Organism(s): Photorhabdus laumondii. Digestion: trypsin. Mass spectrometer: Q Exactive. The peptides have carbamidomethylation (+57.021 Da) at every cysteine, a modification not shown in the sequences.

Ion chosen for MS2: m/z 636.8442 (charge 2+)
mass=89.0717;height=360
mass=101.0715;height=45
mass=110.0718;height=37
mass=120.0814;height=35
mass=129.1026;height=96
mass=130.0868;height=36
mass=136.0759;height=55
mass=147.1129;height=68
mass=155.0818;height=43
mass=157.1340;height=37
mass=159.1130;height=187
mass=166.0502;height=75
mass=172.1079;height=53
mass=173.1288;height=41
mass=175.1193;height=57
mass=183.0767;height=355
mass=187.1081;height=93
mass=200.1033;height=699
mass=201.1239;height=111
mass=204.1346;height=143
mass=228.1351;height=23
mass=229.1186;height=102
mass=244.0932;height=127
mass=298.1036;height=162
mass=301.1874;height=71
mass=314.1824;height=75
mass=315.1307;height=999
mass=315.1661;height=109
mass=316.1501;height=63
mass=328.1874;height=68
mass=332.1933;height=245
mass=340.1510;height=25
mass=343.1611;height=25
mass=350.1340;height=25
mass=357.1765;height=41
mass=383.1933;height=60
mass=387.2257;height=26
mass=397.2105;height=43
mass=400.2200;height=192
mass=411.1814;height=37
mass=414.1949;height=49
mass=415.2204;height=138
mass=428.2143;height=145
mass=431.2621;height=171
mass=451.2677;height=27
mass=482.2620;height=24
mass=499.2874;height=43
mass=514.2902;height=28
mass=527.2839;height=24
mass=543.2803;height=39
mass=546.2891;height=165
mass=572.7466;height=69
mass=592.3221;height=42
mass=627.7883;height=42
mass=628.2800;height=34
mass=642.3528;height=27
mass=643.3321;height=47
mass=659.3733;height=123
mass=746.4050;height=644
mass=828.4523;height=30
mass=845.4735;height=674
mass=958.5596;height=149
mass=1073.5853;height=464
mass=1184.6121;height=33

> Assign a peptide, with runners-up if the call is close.
#1 AQDIVSLDVQGK (prob. 99%)

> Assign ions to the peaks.
- 315.13: b3
- 200.10: b2
- 845.47: y8
- 746.41: y7
- 1073.59: y10
- 183.08: b2-NH3
- 332.19: y3
- 400.22: a4
- 431.26: y4
- 546.29: y5
- 298.10: b3-NH3
- 958.56: y9
- 428.21: b4
- 204.13: y2
- 415.22: internal DIVS
- 244.09: internal QD
- 659.37: y6
- 201.12: internal SL
- 315.17: y3-NH3
- 229.12: internal DI
- 129.10: y1-H2O
- 187.11: y2-NH3
- 314.18: y3-H2O
- 147.11: y1
- 328.19: internal DIV
- 316.15: internal SLD
- 172.11: a2
- 101.07: Q immonium
- 499.29: a5
- 592.32: y11-H2O++
- 173.13: internal SL-CO
- 357.18: internal QDI
- 130.09: y1-NH3
- 1184.61: y11-NH3
- 828.45: y8-NH3
- 642.35: y6-NH3
- 343.16: internal DVQ
- 527.28: b5
- 228.14: internal VQ

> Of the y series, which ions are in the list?
y1, y2, y3, y4, y5, y6, y7, y8, y9 and y10.

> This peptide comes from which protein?
Ribosomal silencing factor RsfS (rsfS, A0A6L9JP67), residues 19 to 30.

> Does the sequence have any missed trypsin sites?
None.